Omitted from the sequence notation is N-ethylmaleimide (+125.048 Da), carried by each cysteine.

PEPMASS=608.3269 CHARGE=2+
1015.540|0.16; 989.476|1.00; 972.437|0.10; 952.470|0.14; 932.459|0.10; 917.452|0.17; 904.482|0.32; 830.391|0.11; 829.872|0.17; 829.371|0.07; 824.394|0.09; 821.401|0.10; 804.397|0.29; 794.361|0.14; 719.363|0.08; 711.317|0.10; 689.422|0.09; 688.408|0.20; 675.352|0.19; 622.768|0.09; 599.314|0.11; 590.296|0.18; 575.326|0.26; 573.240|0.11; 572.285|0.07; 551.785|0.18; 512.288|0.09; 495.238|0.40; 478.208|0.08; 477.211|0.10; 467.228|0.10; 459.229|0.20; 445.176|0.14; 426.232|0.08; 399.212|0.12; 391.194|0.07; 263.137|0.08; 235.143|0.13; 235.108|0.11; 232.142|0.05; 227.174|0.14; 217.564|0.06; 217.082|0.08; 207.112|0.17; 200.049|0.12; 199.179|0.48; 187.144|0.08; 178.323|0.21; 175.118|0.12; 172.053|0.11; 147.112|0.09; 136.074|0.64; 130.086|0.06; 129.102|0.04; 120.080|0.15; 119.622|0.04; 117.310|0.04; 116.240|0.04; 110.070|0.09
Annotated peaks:
- 989.476: y8
- 136.074: imm. Y
- 199.179: a2
- 495.238: y8 2+
- 904.482: b8
- 804.397: y6
- 675.352: y5
- 551.785: y9 2+
- 227.174: b2
- 175.118: y1
- 399.212: y3
- 599.314: p-H2O 2+
- 932.459: y7
- 972.437: y8-NH3
- 512.288: y4
- 110.070: imm. H
Assignment: IIGQEYISHR
Probability correct: 99%
Alternative assignments: -
Elemental formula: C54H86N16O16; Mass error: -1.3 ppm; Cleavages seen: 9 of 9; Measured neutral mass: 1214.639 Da

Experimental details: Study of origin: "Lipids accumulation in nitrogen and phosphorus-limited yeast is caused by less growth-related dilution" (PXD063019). Organisms in this study: Yarrowia lipolytica and Rhodotorula toruloides. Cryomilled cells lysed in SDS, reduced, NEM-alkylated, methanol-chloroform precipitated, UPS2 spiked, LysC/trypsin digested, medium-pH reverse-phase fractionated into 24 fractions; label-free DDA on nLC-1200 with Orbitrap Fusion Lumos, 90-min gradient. Recorded for this sample: strain: IFO0880; material: cells; method: label-free data-dependent acquisition, Orbitrap Fusion Lumos. Peptides were produced with trypsin as the protease. Ions fragmented via HCD.